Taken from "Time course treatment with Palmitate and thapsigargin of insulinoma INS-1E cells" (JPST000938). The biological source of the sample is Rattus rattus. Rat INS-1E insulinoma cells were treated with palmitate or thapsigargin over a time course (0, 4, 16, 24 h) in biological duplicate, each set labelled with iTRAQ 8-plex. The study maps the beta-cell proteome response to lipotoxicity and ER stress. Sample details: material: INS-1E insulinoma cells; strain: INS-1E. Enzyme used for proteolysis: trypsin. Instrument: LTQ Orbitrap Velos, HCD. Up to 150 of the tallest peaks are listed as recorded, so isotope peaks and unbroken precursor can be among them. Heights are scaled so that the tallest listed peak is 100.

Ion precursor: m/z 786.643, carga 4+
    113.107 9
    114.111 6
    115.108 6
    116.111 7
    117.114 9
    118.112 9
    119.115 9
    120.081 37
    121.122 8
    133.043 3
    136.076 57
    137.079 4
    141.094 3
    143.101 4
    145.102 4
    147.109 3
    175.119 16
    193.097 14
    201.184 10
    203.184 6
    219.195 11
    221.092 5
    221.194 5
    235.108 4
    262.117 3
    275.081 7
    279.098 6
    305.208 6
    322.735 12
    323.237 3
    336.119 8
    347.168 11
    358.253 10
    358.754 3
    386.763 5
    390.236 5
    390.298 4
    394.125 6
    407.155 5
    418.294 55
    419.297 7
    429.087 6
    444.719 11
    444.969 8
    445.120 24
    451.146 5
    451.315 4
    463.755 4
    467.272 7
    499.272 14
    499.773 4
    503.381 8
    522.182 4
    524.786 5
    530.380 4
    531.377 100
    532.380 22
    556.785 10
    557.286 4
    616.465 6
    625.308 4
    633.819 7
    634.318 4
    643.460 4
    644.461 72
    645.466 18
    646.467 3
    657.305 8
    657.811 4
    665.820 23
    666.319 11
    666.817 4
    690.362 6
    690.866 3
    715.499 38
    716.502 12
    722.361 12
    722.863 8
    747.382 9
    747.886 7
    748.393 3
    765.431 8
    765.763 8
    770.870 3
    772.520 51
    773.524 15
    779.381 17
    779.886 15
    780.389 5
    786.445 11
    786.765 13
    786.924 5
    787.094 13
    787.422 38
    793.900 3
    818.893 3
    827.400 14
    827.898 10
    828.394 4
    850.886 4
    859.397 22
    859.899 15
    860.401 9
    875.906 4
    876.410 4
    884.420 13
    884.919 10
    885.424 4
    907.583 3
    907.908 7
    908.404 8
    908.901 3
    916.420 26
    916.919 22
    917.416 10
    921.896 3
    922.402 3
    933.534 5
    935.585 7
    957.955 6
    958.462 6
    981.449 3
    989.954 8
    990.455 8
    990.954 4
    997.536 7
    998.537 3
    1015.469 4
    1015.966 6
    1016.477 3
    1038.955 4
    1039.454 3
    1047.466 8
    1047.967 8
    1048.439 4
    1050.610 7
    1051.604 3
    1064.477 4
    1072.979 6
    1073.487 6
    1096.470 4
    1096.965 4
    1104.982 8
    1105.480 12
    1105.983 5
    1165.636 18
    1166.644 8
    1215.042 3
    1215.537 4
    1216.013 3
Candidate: [iTRAQ8plex]-LLLAGYDDFNC[Carbamidomethyl]NIW[Dioxidation]DAM[Oxidation]K[iTRAQ8plex]GDR (90%)
PTMs: an iTRAQ 8-plex tag on the N-terminus, carbamidomethylation on C11, dioxidation on W14, oxidation on M17 and an iTRAQ 8-plex tag on K18 | Elemental formula: C123[13C]14H211N35[15N]2O43S2 | Theoretical neutral mass: 3142.5313 Da | Matched intensity: 79% | Backbone bonds with an ion: 19 of 20 | Observed mass: 3142.543 Da
Interpreted peaks:
- b2, 531.38
- b3, 644.46
- Y immonium, 136.08
- b1, 418.29
- b5, 772.52
- b4, 715.50
- y12^2, 916.42
- y8^2, 665.82
- b2 isotope, 532.38
- y11^2, 859.40
- y12^2 isotope, 916.92
- b3 isotope, 645.47
- b8, 1165.64
- y10^2, 779.38
- y1, 175.12
- y11^2 isotope, 859.90
- y10^2 isotope, 779.89
- b5 isotope, 773.52
- y11-CH4SO^2, 827.40
- int. GY-CO, 193.10
- y6^2, 499.27
- y12-CH4SO^2, 884.42
- b4 isotope, 716.50
- y9^2, 722.36
- y15^2 isotope, 1105.48
- y8^2 isotope, 666.32
- y3, 347.17
- y7^2, 556.79
- y12-CH4SO^2 isotope, 884.92
- y12^2 2nd isotope, 917.42
- y11-CH4SO^2 isotope, 827.90
- reporter, 117.11
- y11^2 2nd isotope, 860.40
- reporter, 119.12
- y10-CH4SO^2, 747.38
- reporter, 118.11
- reporter, 113.11
- y9^2 isotope, 722.86
- a2, 503.38
- y13^2 isotope, 990.46
- y15^2, 1104.98
- b8 isotope, 1166.64
- y14^2 isotope, 1047.97
- y14^2, 1047.47
- y13^2, 989.95
- reporter, 121.12
- int. GYD, 336.12
- y8-NH3^2, 657.31
- y12-NH3^2 isotope, 908.40
- y10-CH4SO^2 isotope, 747.89
- int. NC[Carbamidomethyl], 275.08
- reporter, 116.11
- y6, 997.54
- b1 isotope, 419.30
- y8-CH4SO^2, 633.82
- b7, 1050.61
- y6-CH4SO^2, 467.27
- y12-NH3^2, 907.91
- b6, 935.59
- reporter, 115.11
- intact tag, 305.21
- y13-CH4SO^2 isotope, 958.46
- y15-CH4SO^2 isotope, 1073.49
- y9-CH4SO^2, 690.36
- y14-CH4SO^2 isotope, 1015.97
- y13-CH4SO^2, 957.96
- reporter, 114.11
- int. YD, 279.10
- y15-CH4SO^2, 1072.98
- int. YDD, 394.13
- a3, 616.47
- y15^2 2nd isotope, 1105.98
- y6-CH4SO, 933.53
- y7-CH4SO^2, 524.79
- y4^2, 390.24
- int. GYDD, 451.15
- int. GY, 221.09
- y10^2 2nd isotope, 780.39
- int. AGYD, 407.16
- y12-CH4SO^2 2nd isotope, 885.42
- a1, 390.30
- y8^2 2nd isotope, 666.82
- y11-CH4SO^2 2nd isotope, 828.39
- y13^2 2nd isotope, 990.95
- y7^2 isotope, 557.29
- y14-CH4SO^2, 1015.47
- Y immonium isotope, 137.08
- y15-NH3^2, 1096.47
- y6^2 isotope, 499.77
- y11-NH3^2, 850.89
- y8-CH4SO^2 isotope, 634.32
- y15-NH3^2 isotope, 1096.97
- y8-NH3^2 isotope, 657.81
- y5^2, 463.76
- y14-NH3^2, 1038.96
- int. FN, 262.12
- y6 isotope, 998.54
- y12-NH3^2 2nd isotope, 908.90
- a6, 907.58
- y14-CH4SO^2 2nd isotope, 1016.48
- y10-CH4SO^2 2nd isotope, 748.39
- y9-CH4SO^2 isotope, 690.87
- y13-NH3^2, 981.45
- C(cam) immonium, 133.04
- b7 isotope, 1051.60
- y10-NH3^2, 770.87
- b3 2nd isotope, 646.47
- y14-NH3^2 isotope, 1039.45